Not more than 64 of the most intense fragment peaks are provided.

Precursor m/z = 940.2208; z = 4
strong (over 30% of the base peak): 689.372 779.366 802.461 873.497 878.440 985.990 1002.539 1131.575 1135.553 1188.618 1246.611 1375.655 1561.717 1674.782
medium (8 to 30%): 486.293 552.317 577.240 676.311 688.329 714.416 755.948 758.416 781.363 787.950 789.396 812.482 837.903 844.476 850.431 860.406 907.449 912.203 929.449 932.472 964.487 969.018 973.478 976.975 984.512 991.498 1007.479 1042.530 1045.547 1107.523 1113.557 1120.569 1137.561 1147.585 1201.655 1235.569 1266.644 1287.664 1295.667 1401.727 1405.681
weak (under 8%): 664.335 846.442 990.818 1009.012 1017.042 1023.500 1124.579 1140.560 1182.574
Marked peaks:
- 1561.717: y13
- 1375.655: y11
- 1246.611: y10
- 689.372: y5
- 985.990: b17^2
- 1135.553: y20^2
- 873.497: y7
- 1674.782: y14
- 802.461: y6
- 1002.539: y8
- 1131.575: y9
- 1042.530: b18^2
- 552.317: y4
- 991.498: b8
- 976.975: b17-18^2
- 973.478: y17^2
- 984.512: y8-18
- 781.363: y13^2
- 837.903: y14^2
- 676.311: internal PNFW(+31.99)V
- 577.240: internal PNFW(+31.99)
- 688.329: y11^2
- 789.396: b6
- 1113.557: y9-18
- 964.487: y17-18^2
- 1023.500: y27^3
Peptide: IPNFW(+31.99)VTTFVNHPQVSALLGEEDEEALHYLTR (prob. 0.80)
Observed mass: 3756.854 Da

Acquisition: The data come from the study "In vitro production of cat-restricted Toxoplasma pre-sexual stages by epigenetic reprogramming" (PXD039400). The study covers Homo sapiens and Toxoplasma gondii RH. Conditions of this sample: strain: RH AP2XII-1 mAID / AP2XI-2 mAID; material: infected human foreskin fibroblast cells; genotype: AP2XII-1 and AP2XI-2 conditional double knockdown (auxin-inducible degron); treatment: indole-3-acetic acid (AP2 depletion); time: 48 h; medium: DMEM with 10% fetal bovine serum. The peptides come from proteins digested with trypsin. Tandem mass spectra were obtained on Q Exactive HF.